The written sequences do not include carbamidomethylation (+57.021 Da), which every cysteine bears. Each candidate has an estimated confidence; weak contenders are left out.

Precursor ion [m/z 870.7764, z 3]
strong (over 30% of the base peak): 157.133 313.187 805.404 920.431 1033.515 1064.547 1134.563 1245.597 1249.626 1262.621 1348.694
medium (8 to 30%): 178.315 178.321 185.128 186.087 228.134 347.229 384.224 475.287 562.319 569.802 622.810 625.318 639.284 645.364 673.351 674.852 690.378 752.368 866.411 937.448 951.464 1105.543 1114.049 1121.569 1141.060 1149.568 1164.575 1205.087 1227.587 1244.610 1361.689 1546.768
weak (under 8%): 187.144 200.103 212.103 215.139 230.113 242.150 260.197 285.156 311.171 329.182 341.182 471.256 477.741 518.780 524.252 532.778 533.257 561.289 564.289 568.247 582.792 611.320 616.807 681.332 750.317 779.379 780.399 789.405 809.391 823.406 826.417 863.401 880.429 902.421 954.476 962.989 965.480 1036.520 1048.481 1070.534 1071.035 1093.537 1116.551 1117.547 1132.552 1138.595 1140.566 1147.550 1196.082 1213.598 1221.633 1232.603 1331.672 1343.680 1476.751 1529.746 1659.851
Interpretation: ALQASSQHQLGQVQTLDDQSQSLK (very high, 99%)
Calculated mass: 2609.3045 Da | Mass error: +1.1 ppm | Intensity explained: 83% | Cleavages seen: 21 of 23 | Stretches of unproven order: A1-L2, S6-Q7
Peak assignments:
- a2, 157.133
- b2, 185.128
- int GQ, 186.087
- int TL-CO, 187.144
- int QA, 200.103
- int QT-H2O, 212.103
- int TL, 215.139
- int QV, 228.134
- int QT, 230.113
- int LQ, 242.150
- y2, 260.197
- int GQV, 285.156
- int VQT-H2O, 311.171
- b3, 313.187
- int VQT, 329.182
- y3, 347.229
- b4, 384.224
- b5, 471.256
- y4, 475.287
- b10^2+, 532.778
- b11^2+, 561.289
- y5, 562.319
- b12-NH3^2+, 616.807
- y11-H2O^2+, 622.810
- b12^2+, 625.318
- y6-NH3, 673.351
- b13^2+, 674.852
- y6, 690.378
- b15-H2O^2+, 780.399
- b15^2+, 789.405
- y7, 805.404
- b8, 823.406
- y8-H2O, 902.421
- y8, 920.431
- b9, 951.464
- y17-NH3^2+, 954.476
- y17^2+, 962.989
- y9, 1033.515
- b10, 1064.547
- y19^2+, 1070.534
- y19^2+ 13C, 1071.035
- y20-NH3^2+, 1105.543
- y20^2+, 1114.049
- y10-H2O, 1116.551
- y10-NH3, 1117.547
- b11, 1121.569
- b21^2+, 1132.552
- y10, 1134.563
- y21-H2O^2+, 1140.566
- y21-NH3^2+, 1141.060
- y21^2+, 1149.568
- y22-NH3^2+, 1205.087
- y22^2+, 1213.598
- a12, 1221.633
- b23^2+, 1232.603
- y11-H2O, 1244.610
- y11-NH3, 1245.597
- b12, 1249.626
- y11, 1262.621
- b13-NH3, 1331.672
- y12-H2O, 1343.680
- b13, 1348.694
- y12, 1361.689
- b14, 1476.751
- y14-NH3, 1529.746
- y14, 1546.768
- y15, 1659.851

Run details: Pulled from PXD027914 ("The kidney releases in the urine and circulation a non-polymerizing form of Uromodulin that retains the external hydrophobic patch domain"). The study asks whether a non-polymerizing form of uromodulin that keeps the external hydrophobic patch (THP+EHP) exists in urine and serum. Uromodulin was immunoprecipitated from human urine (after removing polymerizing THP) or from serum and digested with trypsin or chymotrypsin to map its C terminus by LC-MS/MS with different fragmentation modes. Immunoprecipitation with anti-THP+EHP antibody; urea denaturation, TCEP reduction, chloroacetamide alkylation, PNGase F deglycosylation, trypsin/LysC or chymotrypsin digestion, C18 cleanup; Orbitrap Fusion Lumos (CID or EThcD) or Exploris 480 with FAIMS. Sample conditions: organism: Homo sapiens; method: Orbitrap Fusion Lumos, trypsin digest, EThcD. Protease: trypsin. Precursor fragmentation: HCD.